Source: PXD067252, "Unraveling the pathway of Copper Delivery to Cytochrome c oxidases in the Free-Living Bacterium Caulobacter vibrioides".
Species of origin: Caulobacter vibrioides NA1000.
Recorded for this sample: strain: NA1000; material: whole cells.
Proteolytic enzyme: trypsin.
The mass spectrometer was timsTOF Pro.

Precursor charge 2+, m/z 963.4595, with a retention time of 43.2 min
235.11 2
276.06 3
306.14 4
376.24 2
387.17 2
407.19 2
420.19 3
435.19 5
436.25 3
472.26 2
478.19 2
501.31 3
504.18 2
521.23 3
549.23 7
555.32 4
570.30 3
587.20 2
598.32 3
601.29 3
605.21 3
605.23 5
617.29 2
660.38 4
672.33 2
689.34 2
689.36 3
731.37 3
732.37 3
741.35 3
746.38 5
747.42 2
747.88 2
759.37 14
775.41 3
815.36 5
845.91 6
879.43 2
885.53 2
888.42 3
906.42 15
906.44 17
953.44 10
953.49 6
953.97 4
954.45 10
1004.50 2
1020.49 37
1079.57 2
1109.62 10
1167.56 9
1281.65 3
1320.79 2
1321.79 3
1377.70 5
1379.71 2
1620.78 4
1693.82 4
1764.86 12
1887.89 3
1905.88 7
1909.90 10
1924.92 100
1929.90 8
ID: YAAEGGPIFPDC[Carbamidomethyl]FNLVR 0.90
Mods: carbamidomethylation on C12 | Formula: C88H128N22O25S | Theoretical neutral mass: 1924.9142 Da | Precursor error: -5.0 ppm | Source protein: Toxin protein module HipA (CCNA_00482, A0A0H3C5Z1) | Position in protein: 258-274 | Organism: Caulobacter vibrioides | Stretches of unproven order: Y1-A2, P7-I8, P10-F13, N14-R17
Matched peaks: b2 = 235.11, b3 = 306.14, b4 = 435.19, y4 = 501.31, b6 = 549.23, y11^2+ = 689.36, a8 = 731.37, b8-H2O = 741.35, y13^2+ = 746.38, b8 = 759.37, b9-H2O = 888.42, y7-NH3 = 906.42, b9 = 906.44, prec-H2O^2+ = 954.45, y8 = 1020.49, y9 = 1167.56, y11 = 1377.70, y14 = 1620.78